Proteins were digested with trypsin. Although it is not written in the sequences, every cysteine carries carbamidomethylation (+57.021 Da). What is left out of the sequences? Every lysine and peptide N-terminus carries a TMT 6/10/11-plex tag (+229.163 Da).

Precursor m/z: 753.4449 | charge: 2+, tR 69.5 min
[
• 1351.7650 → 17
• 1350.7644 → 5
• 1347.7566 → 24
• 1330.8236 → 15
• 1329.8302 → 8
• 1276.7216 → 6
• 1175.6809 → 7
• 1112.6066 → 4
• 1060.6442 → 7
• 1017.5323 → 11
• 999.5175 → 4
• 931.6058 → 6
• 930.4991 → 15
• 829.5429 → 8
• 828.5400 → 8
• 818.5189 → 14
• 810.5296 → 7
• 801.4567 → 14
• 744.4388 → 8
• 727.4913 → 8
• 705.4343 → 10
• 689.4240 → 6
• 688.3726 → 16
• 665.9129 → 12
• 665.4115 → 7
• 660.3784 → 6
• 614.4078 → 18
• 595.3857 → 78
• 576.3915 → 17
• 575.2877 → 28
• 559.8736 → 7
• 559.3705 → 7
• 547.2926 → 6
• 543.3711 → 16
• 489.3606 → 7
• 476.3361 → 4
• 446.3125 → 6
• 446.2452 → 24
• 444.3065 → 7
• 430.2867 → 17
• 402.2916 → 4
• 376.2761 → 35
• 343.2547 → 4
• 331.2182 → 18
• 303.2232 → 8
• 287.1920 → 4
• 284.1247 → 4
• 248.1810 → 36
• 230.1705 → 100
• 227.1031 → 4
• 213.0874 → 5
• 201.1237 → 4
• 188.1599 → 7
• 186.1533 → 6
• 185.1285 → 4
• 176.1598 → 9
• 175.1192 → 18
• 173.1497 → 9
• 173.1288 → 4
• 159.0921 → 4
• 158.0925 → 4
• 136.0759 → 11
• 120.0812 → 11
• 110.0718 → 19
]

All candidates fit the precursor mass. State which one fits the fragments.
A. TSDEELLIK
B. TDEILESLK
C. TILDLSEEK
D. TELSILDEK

B, that is, TDEILESLK. Matched ions (b and y): 5 for A, 15 for B, 4 for C and 4 for D.

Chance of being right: 0.99
Peak labels: 230.1705 [tag ion], 303.2232 [a(1)], 331.2182 [b(1)], 376.2761 [y(1)], 446.2452 [b(2)], 489.3606 [y(2)], 547.2926 [a(3)], 559.3705 [y(3)-NH3], 575.2877 [b(3)], 576.3915 [y(3)], 660.3784 [a(4)], 688.3726 [b(4)], 705.4343 [y(4)], 744.4388 [parent-H2O++], 801.4567 [b(5)], 818.5189 [y(5)], 930.4991 [b(6)], 931.6058 [y(6)], 999.5175 [b(7)-H2O], 1017.5323 [b(7)], 1060.6442 [y(7)], 1112.6066 [b(8)-H2O], 1175.6809 [y(8)]
Probable second peptide in the scan: TVIALTVPDAEALKK, 3+, precursor 752.81. Ions: 430.2867 [b(2)], 543.3711 [b(3)], 614.4078 [b(4)], 727.4913 [b(5)], 828.5400 [b(6)]